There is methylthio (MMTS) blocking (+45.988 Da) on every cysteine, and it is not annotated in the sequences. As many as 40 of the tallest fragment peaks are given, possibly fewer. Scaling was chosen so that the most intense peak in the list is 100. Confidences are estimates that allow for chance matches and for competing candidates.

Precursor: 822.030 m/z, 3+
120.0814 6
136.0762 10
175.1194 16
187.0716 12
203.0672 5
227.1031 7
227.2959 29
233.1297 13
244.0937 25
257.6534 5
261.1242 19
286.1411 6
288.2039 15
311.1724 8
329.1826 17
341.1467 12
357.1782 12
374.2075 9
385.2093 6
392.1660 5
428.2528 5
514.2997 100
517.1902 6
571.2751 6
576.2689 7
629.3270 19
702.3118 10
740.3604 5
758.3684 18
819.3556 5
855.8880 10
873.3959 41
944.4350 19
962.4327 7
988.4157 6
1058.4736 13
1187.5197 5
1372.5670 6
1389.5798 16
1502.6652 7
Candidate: ADGLVDMPYISDENADEDPEIR
Confidence in the match: very strong
Modifications: none; Theoretical neutral mass: 2463.0748 Da; Explained intensity: 83%; Bond coverage: 16 of 21; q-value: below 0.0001; Neutral mass: 2463.068 Da; Order not shown by the fragments: A1-D2, V5-D6, P8-Y9, S11-D12, P19-E20
Ions assigned:
514.2997 y(4)
873.3959 y(7)
244.0937 b(3)
944.4350 y(8)
261.1242 internal PY
629.3270 y(5)
758.3684 y(6)
329.1826 a(4)
1389.5798 y(12)
175.1194 y(1)
288.2039 y(2)
1058.4736 y(9)
233.1297 internal PY-CO
357.1782 b(4)
187.0716 b(2)
136.0762 immonium Y
702.3118 b(7)
374.2075 internal PYI
576.2689 internal PYISD
1502.6652 y(13)
962.4327 b(9)
227.1031 internal PE
286.1411 internal DGL
385.2093 internal DGLV
571.2751 b(6)
1187.5197 y(10)
203.0672 internal SD
257.6534 y(4)++
740.3604 y(6)-H2O
392.1660 internal MPY

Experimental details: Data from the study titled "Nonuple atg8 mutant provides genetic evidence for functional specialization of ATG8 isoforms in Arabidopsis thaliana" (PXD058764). Sample from Arabidopsis thaliana. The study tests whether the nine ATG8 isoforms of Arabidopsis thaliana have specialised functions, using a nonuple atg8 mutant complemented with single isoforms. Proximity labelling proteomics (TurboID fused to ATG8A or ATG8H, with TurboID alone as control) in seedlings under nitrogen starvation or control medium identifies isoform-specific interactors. Experimental condition: strain: Col-0; material: seedlings, 7-day-old; extract: streptavidin pull-down of biotinylated proteins, on-bead trypsin digest. The proteins were cleaved with trypsin. MS instrument: Orbitrap Exploris 480 | fragmentation: HCD.